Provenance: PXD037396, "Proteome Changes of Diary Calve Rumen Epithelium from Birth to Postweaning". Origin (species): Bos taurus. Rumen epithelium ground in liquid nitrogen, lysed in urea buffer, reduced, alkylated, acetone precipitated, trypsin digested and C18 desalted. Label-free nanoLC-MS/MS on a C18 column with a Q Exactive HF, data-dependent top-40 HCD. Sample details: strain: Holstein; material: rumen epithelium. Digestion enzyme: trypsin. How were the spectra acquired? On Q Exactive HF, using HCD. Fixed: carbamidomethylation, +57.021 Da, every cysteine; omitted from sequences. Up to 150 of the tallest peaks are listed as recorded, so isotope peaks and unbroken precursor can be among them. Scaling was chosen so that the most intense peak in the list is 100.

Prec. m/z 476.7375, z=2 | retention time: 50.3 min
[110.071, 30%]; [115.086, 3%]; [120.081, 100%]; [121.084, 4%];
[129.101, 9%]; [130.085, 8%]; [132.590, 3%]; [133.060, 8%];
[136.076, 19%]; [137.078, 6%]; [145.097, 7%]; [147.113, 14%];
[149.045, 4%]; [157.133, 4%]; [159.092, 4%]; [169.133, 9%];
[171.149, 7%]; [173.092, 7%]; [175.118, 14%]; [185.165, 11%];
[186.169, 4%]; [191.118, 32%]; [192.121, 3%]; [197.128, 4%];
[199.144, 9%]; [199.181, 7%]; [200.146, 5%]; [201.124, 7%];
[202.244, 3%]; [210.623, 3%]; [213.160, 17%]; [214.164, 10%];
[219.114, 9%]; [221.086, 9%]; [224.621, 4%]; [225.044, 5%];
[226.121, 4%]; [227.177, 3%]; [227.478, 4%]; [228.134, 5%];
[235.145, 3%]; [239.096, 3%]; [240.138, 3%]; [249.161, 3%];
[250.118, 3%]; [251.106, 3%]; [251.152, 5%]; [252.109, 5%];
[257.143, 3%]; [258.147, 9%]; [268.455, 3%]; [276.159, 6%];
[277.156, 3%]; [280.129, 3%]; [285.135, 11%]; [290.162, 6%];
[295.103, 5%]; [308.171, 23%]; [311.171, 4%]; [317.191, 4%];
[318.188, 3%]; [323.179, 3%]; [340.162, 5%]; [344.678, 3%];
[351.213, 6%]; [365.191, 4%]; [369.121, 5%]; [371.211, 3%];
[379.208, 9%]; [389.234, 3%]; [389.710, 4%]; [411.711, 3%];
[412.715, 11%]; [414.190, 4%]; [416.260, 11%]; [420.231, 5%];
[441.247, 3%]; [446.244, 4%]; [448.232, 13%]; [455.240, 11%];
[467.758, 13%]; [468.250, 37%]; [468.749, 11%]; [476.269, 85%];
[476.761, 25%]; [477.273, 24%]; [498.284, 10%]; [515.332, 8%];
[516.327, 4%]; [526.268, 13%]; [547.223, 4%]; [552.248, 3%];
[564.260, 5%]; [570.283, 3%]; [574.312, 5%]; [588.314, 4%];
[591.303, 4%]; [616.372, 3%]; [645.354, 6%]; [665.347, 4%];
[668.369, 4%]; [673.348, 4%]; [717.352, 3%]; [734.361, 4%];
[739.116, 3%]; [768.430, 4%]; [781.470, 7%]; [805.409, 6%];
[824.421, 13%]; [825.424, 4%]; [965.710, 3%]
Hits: {"FAGLHFFN": 0.60}
Interpreted peaks: 120.081 [F immonium] | 191.118 [a2] | 110.071 [H immonium] | 308.171 [internal-GLH] | 526.268 [b5] | 455.240 [internal-GLHF] | 498.284 [a5] | 219.114 [b2] | 379.208 [internal-AGLH] | 133.060 [y1] | 645.354 [a6] | 805.409 [y7] | 564.260 [y4] | 547.223 [y4-NH3] | 121.084 [F immonium isotope] | 673.348 [b6] | 734.361 [y6] | 280.129 [y2] | 192.121 [a2 isotope] | 371.211 [b4-H2O]